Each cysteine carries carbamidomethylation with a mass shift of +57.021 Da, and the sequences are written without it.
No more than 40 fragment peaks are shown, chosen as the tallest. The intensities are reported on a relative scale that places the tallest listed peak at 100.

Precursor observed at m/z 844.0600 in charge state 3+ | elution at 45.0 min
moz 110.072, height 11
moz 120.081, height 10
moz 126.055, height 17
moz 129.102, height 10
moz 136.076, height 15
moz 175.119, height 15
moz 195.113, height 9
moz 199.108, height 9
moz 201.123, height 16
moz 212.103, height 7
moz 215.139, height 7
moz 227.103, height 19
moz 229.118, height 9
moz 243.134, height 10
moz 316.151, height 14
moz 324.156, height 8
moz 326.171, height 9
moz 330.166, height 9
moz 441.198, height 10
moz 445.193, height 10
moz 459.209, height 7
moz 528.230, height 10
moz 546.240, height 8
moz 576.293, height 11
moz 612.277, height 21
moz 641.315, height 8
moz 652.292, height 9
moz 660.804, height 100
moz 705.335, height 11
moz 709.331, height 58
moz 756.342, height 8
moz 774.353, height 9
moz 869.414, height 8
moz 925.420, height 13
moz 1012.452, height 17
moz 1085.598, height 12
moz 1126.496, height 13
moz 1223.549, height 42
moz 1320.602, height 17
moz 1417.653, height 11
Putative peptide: SDIETLDIPEPPPNSGYECQLR (prob. 99%)
PTMs: only the fixed ones
Calculated monoisotopic mass: 2529.1693 Da
Precursor error: -4.4 ppm
Share of listed intensity explained: 87%
Taxon: Homo sapiens
Order not fixed by the main ion series: S1-I3, L6-D7, I8-E10, G16-Y17, C19-L21
Fragment assignments:
moz 110.072, height 11, ion ?
moz 120.081, height 10, ion ?
moz 126.055, height 17, ion ?
moz 129.102, height 10, ion ?
moz 136.076, height 15, ion imm(Y)
moz 175.119, height 15, ion y1
moz 195.113, height 9, ion PP internal
moz 199.108, height 9, ion PE-CO internal
moz 201.123, height 16, ion DI-CO internal
moz 212.103, height 7, ion PN internal
moz 215.139, height 7, ion TL internal
moz 227.103, height 19, ion PE internal
moz 229.118, height 9, ion DI internal
moz 243.134, height 10, ion IE internal
moz 316.151, height 14, ion b3
moz 324.156, height 8, ion PEP internal
moz 326.171, height 9, ion DIP internal
moz 330.166, height 9, ion TLD internal
moz 441.198, height 10, ion ?
moz 445.193, height 10, ion b4
moz 459.209, height 7, ion DIET internal
moz 528.230, height 10, ion b5-H2O
moz 546.240, height 8, ion b5
moz 576.293, height 11, ion y4
moz 612.277, height 21, ion y10++
moz 641.315, height 8, ion b6-H2O
moz 652.292, height 9, ion y11-NH3++
moz 660.804, height 100, ion y11++
moz 705.335, height 11, ion y5
moz 709.331, height 58, ion y12++
moz 756.342, height 8, ion b7-H2O
moz 774.353, height 9, ion b7
moz 869.414, height 8, ion ?
moz 925.420, height 13, ion y7
moz 1012.452, height 17, ion y8
moz 1085.598, height 12, ion ?
moz 1126.496, height 13, ion y9
moz 1223.549, height 42, ion y10
moz 1320.602, height 17, ion y11
moz 1417.653, height 11, ion y12

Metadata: The analysed material came from Homo sapiens. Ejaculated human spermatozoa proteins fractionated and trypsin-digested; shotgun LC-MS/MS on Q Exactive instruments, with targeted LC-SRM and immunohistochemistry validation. Sample conditions: material: ejaculated spermatozoa. For digestion, trypsin was used. Fragmentation: HCD.